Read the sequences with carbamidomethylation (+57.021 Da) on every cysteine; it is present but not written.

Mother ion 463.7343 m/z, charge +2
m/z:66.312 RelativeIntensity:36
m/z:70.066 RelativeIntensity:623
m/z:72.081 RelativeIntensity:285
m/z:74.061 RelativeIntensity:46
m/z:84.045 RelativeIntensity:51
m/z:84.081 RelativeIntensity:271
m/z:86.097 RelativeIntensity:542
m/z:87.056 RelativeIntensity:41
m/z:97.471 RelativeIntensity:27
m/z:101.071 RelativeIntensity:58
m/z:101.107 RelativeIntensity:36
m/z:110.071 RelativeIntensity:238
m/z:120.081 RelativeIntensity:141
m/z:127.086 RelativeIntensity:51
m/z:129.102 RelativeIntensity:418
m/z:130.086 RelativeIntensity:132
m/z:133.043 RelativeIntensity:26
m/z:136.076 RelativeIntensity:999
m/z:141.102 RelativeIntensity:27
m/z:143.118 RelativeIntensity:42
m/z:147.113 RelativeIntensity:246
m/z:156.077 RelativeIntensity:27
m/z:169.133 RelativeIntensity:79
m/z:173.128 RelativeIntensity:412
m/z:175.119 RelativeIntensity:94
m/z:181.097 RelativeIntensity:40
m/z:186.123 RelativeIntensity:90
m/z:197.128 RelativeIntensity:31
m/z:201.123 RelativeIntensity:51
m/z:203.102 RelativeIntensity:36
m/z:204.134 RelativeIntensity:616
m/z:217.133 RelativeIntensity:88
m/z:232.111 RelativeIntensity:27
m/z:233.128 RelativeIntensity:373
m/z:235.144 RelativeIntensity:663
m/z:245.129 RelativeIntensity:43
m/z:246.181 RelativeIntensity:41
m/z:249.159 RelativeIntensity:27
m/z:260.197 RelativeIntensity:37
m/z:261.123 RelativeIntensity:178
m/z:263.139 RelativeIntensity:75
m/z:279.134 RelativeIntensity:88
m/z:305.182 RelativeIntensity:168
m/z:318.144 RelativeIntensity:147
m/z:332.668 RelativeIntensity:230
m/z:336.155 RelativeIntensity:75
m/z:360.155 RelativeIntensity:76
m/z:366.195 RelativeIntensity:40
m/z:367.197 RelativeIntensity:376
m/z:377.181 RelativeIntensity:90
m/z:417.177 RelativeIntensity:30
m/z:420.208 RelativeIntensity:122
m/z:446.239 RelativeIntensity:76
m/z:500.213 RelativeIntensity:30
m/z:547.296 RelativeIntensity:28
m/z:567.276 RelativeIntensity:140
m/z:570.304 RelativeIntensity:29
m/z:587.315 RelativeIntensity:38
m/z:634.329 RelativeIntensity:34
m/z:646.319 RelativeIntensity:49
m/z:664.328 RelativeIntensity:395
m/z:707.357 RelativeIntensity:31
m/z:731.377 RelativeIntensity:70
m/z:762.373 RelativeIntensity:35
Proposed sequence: YVPFN(+0.98)GTK (high)
Modified residues: deamidation on N5
Molecular formula: C44H63N9O13
Matched intensity: 54%
Cleavages seen: 5 of 7
Protein's organism: Mus musculus
Measured neutral mass: 925.454 Da
Residues whose order the peaks leave open: Y1-V2, G6-T7
Fragment annotation:
y1: 147.113
y3: 305.182
y4: 420.208
y5: 567.276
y6: 664.328
y6^2+: 332.668
b2: 263.139
y1-H2O: 129.102
y1-NH3: 130.086
y6-H2O: 646.319
b2-H2O: 245.129
a2: 235.144
internal-VP-CO: 169.133
internal-VP: 197.128
internal-PFN(+0.98): 360.155
internal-PFN(+0.98)G: 417.177
P immonium: 70.066
V immonium: 72.081
T immonium: 74.061
K-NH3 immonium: 84.081
K immonium: 101.107
F immonium: 120.081
Y immonium: 136.076

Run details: Organism of origin: Mus musculus. The peptides come from proteins digested with trypsin. The fragmentation method was HCD, and the measurements were made on Q Exactive Plus.